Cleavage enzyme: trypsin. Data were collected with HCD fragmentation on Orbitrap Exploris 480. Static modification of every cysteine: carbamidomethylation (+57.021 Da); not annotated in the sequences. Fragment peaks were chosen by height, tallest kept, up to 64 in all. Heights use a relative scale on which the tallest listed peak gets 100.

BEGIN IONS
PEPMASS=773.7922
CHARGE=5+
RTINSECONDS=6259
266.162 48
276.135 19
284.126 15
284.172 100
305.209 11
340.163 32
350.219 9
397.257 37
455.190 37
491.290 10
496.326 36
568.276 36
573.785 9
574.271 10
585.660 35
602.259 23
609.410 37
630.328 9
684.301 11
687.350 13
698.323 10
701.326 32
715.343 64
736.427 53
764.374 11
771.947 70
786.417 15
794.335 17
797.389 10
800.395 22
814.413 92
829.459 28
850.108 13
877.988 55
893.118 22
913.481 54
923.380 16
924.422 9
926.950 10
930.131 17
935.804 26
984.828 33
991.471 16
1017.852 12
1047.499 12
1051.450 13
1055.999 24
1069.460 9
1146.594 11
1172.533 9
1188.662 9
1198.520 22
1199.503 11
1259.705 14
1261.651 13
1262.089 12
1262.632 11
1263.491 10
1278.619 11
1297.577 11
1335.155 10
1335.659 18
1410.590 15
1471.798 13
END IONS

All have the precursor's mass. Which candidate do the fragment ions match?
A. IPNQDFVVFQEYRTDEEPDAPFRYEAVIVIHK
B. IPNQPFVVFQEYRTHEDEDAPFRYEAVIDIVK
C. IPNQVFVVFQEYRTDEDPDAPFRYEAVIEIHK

The answer is A. b and y ion matches: 23 for A, 0 for B and 3 for C.

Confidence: 0.98
Explained peaks: 266.162 y(2)-H2O | 276.135 internal FQ | 284.126 internal PDA | 284.172 y(2) | 305.209 y(5)++ | 340.163 internal PNQ | 350.219 internal VIH | 397.257 y(3) | 455.190 internal PNQD | 491.290 y(12)+++ | 496.326 y(4) | 568.276 b(5) | 585.660 y(15)+++ | 602.259 internal PNQDF | 609.410 y(5) | 687.350 a(6) | 698.323 b(6)-NH3 | 701.326 internal PNQDFV | 715.343 b(6) | 736.427 y(12)++ | 764.374 internal PFRYEA | 771.947 y(13)++ | 786.417 a(7) | 797.389 b(7)-NH3 | 814.413 b(7) | 829.459 y(14)++ | 850.108 y(21)+++ | 877.988 y(15)++ | 893.118 y(22)+++ | 913.481 b(8) | 926.950 b(15)++ | 935.804 y(23)+++ | 984.828 y(24)+++ | 991.471 b(16)++ | 1017.852 y(25)+++ | 1055.999 b(17)++